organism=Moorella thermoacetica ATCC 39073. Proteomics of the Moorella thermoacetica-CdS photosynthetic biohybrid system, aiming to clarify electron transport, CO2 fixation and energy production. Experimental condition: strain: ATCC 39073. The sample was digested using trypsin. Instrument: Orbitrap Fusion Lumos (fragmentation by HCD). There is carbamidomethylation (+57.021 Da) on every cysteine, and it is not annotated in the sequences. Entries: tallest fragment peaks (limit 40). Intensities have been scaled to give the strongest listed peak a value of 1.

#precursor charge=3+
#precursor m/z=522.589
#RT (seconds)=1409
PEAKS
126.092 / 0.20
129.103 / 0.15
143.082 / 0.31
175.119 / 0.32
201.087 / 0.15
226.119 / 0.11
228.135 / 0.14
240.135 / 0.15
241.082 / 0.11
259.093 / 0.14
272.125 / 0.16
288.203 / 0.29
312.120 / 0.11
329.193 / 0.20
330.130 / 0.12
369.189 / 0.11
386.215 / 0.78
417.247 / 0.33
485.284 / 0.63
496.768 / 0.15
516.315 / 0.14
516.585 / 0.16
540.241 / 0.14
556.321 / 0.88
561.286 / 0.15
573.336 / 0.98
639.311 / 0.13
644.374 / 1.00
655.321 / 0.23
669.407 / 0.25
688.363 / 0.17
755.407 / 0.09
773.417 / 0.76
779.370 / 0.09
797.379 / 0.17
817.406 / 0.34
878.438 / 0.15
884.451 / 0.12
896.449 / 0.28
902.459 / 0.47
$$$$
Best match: QQGMEFGTTTGRPR, probability 0.90
Chemical formula: C64H104N22O22S | Monoisotopic mass: 1564.7416 Da | Explained intensity: 16% | Bond coverage: 4 of 13 | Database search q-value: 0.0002 | Order not fixed by the main ion series: G3-M4, F6-P13
Peak identities: y1 at 175.119 | y7-NH3^2 at 386.215 | y9^2 at 496.768 | precursor-H2O^3 at 516.585 | y10^2 at 561.286 | y12^2 at 655.321
Further peaks fit a co-eluting peptide: AAEEAGVEIR/2 at m/z 522.77, with b2 at 143.082 | b3 at 272.125 | y2 at 288.203 | y3 at 417.247 | y4 at 516.315 | y5 at 573.336 | y6 at 644.374 | y7 at 773.417 | y8 at 902.459